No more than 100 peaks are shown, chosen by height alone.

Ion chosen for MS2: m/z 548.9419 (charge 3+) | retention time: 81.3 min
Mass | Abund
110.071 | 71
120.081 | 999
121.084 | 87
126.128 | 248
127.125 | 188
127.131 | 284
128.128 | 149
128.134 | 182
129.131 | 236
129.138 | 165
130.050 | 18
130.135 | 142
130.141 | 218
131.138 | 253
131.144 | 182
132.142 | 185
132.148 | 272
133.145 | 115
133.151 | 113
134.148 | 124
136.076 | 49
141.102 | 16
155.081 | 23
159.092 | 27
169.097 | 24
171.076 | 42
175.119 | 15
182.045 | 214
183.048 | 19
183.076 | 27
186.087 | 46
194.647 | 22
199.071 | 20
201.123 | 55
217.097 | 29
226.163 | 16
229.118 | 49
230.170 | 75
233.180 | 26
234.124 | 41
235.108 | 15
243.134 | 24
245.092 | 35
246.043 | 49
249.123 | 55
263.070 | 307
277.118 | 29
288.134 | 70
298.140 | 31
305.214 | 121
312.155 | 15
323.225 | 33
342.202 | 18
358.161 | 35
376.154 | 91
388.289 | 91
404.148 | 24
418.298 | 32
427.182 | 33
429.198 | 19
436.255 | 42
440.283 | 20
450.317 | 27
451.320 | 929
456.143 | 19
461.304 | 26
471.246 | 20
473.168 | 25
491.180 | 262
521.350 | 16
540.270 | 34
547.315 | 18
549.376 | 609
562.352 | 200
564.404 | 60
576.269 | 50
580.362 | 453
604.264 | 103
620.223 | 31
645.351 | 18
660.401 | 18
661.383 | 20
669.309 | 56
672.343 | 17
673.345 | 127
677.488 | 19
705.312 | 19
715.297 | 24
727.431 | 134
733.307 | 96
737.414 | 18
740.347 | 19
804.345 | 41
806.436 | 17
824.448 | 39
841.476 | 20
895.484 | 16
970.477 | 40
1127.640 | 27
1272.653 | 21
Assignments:
120.081,Imm-F
451.320,y1+
580.362,y2+
263.070,b2+
127.131,reporter
132.148,reporter
491.180,b4+
131.138,reporter
126.128,reporter
129.131,reporter
130.141,reporter
562.352,y2-H2O+
127.125,reporter
132.142,reporter
131.144,reporter
128.134,reporter
129.138,reporter
128.128,reporter
130.135,reporter
727.431,y3+
134.148,reporter
305.214,tag ion
133.145,reporter
133.151,reporter
604.264,b5+
733.307,b6+
376.154,b3+
121.084,Imm-F isotope
669.309,b6-CH4SO+
249.123,int(FE-CO)
201.123,int(ID-CO)
576.269,a5+
229.118,int(ID)
186.087,int(AN)
804.345,b7+
824.448,y4-NH3+
358.161,int(DLE)
540.270,b5-CH4SO+
427.182,b4-CH4SO+
277.118,int(FE)
473.168,b4-H2O+
715.297,b6-H2O+
243.134,int(LE)
471.246,int(IDLE)
199.071,b2-CH4SO+
841.476,y4+
740.347,b7-CH4SO+
429.198,int(DLEA)
705.312,a6+
342.202,int(IDL)
895.484,y5-NH3+
226.163,y1++
312.155,b3-CH4SO+
Suggested sequence: DM(ox)IDLEANFEK(tmtpro)
Match probability: 0.99
Competing matches: -
Modifications: oxidation on M2 and a TMTpro tag on K11 | Calculated mass: 1643.8037 Da | Explained intensity: 77% | Bonds covered: 9 of 10 | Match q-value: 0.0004 | From protein: V-type proton ATPase 116 kDa subunit a 1 (Atp6v0a1, P25286) | Position in protein: 93-103 | Neutral mass: 1643.804 Da | Order not shown by the fragments: D1-M2

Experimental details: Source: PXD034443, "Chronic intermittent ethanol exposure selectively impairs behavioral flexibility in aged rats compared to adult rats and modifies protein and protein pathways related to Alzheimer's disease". Sample origin: Rattus norvegicus. Sample details: material: hippocampus; time: young adult (8 weeks old at start); tmt mix: ethanol gavage and water gavage rats; fraction: 8. Protease for the digest: trypsin. What were the spectra measured on? Q Exactive HF.